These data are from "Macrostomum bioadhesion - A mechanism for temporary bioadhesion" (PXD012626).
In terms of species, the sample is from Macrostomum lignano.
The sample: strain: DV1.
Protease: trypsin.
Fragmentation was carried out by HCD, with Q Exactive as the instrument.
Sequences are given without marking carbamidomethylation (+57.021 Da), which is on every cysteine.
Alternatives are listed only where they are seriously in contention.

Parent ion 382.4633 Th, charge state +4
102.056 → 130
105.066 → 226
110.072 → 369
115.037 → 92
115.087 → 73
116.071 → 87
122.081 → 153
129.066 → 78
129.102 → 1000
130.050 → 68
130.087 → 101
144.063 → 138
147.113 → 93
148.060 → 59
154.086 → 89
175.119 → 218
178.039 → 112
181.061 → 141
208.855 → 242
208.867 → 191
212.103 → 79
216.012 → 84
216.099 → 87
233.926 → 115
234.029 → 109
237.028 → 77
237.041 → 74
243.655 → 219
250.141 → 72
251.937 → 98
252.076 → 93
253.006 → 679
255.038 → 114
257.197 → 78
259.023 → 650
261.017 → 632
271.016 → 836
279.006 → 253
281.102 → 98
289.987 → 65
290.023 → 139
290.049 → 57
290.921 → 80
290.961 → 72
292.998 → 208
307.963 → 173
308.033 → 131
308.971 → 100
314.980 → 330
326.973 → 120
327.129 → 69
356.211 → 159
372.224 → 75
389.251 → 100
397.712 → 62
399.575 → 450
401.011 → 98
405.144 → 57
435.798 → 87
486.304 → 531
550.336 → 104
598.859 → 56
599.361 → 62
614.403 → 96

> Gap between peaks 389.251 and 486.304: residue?
The gap equals 97.053 and corresponds to proline (P), which has a residue mass of 97.053.

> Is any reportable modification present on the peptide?
None.

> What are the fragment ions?
175.119: y1 +R | 389.251: y3 +TL | 486.304: y4 +P | 243.655: y4²⁺ | 614.403: y5 +K | 435.798: y7²⁺ +KK | 550.336: y9²⁺ +ND | 598.859: y10²⁺ +P | 399.575: y10³⁺ | 216.099: b2 +SQ | 372.224: y3-NH3 | 599.361: y10²⁺ M+1

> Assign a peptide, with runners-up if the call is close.
SQDPNDKKKPTLR
How sure: firm, 99%

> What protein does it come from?
Intraflagellar transport protein 81 homolog (A0A1I8GTR3), residues 817 to 829 (other genes whose proteins hold it: 4).

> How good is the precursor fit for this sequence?
A theoretical m/z of 382.4626 puts the error at +1.9 ppm.